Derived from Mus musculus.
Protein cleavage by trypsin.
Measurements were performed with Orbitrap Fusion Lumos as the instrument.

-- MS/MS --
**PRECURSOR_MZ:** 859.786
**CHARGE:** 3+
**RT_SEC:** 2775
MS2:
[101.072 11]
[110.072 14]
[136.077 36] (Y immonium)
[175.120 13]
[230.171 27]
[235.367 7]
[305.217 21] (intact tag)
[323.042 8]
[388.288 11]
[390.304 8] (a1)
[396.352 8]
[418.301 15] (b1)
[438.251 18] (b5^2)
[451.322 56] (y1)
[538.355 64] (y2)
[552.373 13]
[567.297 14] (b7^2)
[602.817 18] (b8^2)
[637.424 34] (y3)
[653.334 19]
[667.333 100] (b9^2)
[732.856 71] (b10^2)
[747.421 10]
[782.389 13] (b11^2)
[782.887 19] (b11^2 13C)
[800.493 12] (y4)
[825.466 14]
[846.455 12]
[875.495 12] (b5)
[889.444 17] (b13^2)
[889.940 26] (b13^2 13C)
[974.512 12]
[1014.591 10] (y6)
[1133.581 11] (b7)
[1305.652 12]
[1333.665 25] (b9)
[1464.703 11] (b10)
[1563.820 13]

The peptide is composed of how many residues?
Length: 17 residues.

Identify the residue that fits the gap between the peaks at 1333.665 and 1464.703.
A gap of 131.038 fits methionine (M), residue mass 131.040.

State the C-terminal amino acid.
K, that is, lysine.

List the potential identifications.
[TMTpro]-LRGEDEEAEMVVDYVSK[TMTpro]
Match probability: 99%
Other possibilities: none found

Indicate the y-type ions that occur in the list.
y1, y2, y3, y4 and y6.

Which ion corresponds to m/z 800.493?
Assignment for m/z 800.493: y4, i.e. the last 4 residues (YVSK), charge 1+.

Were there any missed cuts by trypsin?
The enzyme failed to cut after R2, giving a count of 1.

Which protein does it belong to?
Mitochondrial 10-formyltetrahydrofolate dehydrogenase (Aldh1l2, Q8K009), residues 416 to 432.